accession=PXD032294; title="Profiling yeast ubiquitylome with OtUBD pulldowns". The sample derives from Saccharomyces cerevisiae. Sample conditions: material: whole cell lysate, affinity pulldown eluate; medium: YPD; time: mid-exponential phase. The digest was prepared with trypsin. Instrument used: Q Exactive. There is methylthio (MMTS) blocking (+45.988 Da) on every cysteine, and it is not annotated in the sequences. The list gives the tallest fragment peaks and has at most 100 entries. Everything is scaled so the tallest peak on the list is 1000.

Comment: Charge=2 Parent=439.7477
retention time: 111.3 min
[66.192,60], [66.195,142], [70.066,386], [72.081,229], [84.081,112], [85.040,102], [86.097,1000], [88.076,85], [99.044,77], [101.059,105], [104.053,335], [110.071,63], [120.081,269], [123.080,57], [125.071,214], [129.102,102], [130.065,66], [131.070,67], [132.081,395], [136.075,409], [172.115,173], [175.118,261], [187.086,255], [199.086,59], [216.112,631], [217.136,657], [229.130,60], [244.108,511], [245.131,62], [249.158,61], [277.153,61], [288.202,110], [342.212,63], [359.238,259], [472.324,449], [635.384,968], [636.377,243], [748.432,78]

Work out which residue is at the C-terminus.
Arginine, R.

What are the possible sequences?
GWYLIAR [highly likely, 95%]

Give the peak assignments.
- Imm-L/I, 86.097
- Imm-Y, 136.075
- y1, 175.118
- a2, 216.112
- y2-NH3, 229.130
- b2, 244.108
- YL-CO internal, 249.158
- YL internal, 277.153
- y3-NH3, 342.212
- y3, 359.238
- y4, 472.324
- y5, 635.384

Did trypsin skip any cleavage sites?
Zero missed sites.

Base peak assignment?
The identity of the m/z 86.097 peak is Imm-L/I: the immonium ion of leucine or isoleucine.

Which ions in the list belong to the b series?
b2.

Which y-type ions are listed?
y1, y3, y4 and y5.